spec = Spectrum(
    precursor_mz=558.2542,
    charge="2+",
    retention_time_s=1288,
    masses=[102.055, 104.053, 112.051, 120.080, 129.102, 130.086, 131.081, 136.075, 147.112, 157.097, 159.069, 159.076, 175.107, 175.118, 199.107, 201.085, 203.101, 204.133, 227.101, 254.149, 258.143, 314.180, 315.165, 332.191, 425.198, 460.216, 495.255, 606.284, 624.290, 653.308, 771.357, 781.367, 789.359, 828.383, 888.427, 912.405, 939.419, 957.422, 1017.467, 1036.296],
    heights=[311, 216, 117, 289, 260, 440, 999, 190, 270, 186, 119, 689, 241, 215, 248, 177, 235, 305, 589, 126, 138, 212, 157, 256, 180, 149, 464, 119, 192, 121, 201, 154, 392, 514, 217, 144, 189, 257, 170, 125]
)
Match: SAEGFEYQGK (confident)
Modifications: none
Calculated mass: 1114.4931 Da
Explained intensity: 61%
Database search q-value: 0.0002
Identified fragments: 102.055 -> Imm-E, 120.080 -> Imm-F, 129.102 -> y1-H2O, 130.086 -> y1-NH3, 131.081 -> a2, 136.075 -> Imm-Y, 147.112 -> y1, 159.076 -> b2, 201.085 -> internal-AE, 204.133 -> y2, 314.180 -> y3-H2O, 315.165 -> y3-NH3, 332.191 -> y3, 495.255 -> y4, 606.284 -> y5-H2O, 624.290 -> y5, 771.357 -> y6, 828.383 -> y7, 939.419 -> y8-H2O, 957.422 -> y8

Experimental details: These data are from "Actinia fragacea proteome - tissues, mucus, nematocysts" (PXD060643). The specimen is from Actinia fragacea. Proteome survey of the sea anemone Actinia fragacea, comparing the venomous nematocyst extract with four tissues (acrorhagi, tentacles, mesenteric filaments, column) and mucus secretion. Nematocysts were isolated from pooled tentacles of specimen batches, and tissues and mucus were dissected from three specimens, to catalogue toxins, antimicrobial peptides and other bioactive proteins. Conditions of this sample: extract: SDT buffer protein extract, trypsin digest. Digest: trypsin. The data come from Q Exactive HF.